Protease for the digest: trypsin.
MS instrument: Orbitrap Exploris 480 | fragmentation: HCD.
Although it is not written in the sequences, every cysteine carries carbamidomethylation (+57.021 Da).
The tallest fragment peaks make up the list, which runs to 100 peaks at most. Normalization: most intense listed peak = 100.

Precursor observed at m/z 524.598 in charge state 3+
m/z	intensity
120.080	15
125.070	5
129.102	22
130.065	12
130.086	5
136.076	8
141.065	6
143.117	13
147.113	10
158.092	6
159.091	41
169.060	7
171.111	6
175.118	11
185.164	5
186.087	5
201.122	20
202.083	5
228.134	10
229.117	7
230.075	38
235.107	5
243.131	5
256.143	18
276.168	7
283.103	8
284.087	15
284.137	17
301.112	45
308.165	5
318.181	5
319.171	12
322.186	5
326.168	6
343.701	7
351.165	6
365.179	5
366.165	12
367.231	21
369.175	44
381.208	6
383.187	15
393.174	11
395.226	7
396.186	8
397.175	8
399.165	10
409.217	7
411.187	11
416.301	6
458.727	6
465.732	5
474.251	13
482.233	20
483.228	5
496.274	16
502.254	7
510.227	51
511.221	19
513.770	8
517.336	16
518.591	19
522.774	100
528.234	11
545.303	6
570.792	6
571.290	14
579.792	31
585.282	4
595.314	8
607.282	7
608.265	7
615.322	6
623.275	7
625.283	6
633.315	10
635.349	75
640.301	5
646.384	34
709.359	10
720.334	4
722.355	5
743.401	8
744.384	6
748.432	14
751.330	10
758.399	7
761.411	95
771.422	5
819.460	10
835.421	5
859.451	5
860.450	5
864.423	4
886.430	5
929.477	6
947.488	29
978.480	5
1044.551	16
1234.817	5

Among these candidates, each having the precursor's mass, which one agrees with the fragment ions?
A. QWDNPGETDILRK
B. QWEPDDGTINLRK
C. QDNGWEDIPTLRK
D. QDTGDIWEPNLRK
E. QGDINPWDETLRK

The answer is QGDINPWDETLRK, option E.

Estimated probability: 99%
Annotated peaks: 129.102 (y1-H2O); 130.086 (y1-NH3); 147.113 (y1); 158.092 (a2); 159.091 (immonium W); 169.060 (b2-NH3); 186.087 (b2); 201.122 (int. DI-CO); 228.134 (int. IN); 229.117 (int. DI); 256.143 (int. PW-CO); 283.103 (b3-H2O); 284.087 (b3-NH3); 284.137 (int. PW); 301.112 (b3); 381.208 (y6^2); 396.186 (b4-H2O); 397.175 (b4-NH3); 399.165 (int. PWD); 416.301 (y3); 465.732 (y7-NH3^2); 474.251 (y7^2); 510.227 (b5-H2O); 511.221 (b5-NH3); 513.770 (y8-H2O^2); 517.336 (y4); 518.591 (p-H2O^3); 522.774 (y8^2); 528.234 (b5); 570.792 (y9-H2O^2); 571.290 (y9-NH3^2); 579.792 (y9^2); 607.282 (b6-H2O); 608.265 (b6-NH3); 625.283 (b6); 646.384 (y5); 722.355 (y12^2); 743.401 (y6-H2O); 744.384 (y6-NH3); 761.411 (y6); 929.477 (y7-H2O); 947.488 (y7); 1044.551 (y8)